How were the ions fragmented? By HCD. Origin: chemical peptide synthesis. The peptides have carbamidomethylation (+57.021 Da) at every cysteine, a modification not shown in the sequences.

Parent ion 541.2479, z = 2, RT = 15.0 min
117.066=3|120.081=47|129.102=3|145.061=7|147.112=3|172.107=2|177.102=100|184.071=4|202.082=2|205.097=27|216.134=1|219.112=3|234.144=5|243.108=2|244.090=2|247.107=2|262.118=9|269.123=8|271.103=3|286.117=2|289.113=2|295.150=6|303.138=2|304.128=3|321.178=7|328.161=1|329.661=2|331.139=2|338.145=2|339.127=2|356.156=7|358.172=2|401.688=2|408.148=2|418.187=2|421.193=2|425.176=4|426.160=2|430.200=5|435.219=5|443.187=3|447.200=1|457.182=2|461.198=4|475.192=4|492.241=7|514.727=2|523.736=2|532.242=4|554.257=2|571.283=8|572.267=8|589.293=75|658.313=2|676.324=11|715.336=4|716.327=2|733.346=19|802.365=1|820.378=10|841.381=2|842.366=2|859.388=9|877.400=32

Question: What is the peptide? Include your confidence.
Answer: GFGSGSPGNSSK
Confidence: 99%
Lower-ranked matches: none

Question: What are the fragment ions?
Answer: y1+ = 147.112, y2+ = 234.144, y3+ = 321.178, y4+ = 435.219, y5+ = 492.241, y6+ = 589.293, y6++ = 295.150, y7+ = 676.324, y8+ = 733.346, y9+ = 820.378, y10+ = 877.400, b2+ = 205.097, b3+ = 262.118, y1-H2O+ = 129.102, y2-H2O+ = 216.134, y6-H2O+ = 571.283, y6-NH3+ = 572.267, y7-H2O+ = 658.313, y7-H2O++ = 329.661, y8-H2O+ = 715.336, y8-H2O++ = 358.172, y9-H2O+ = 802.365, y9-H2O++ = 401.688, y10-H2O+ = 859.388, y10-H2O++ = 430.200, b4-H2O+ = 331.139, b6-H2O+ = 475.192, a2+ = 177.102, prec-H2O++ = 532.242, GS-CO internal = 117.066, GS internal = 145.061, NS-H2O internal = 184.071, NS internal = 202.082, PGN internal = 269.123, NSS-H2O internal = 271.103, NSS internal = 289.113, SPGN internal = 356.156, PGNSS internal = 443.187, imm. F = 120.081

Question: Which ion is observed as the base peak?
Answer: You are looking at a2+ at m/z 177.102, which corresponds to the first 2 residues (GF), charge 1+, minus CO.

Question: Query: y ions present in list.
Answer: y1, y2, y3, y4, y5, y6, y7, y8, y9 and y10.

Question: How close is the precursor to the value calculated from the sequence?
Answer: The expected m/z is 541.2491, making the error -2.2 ppm.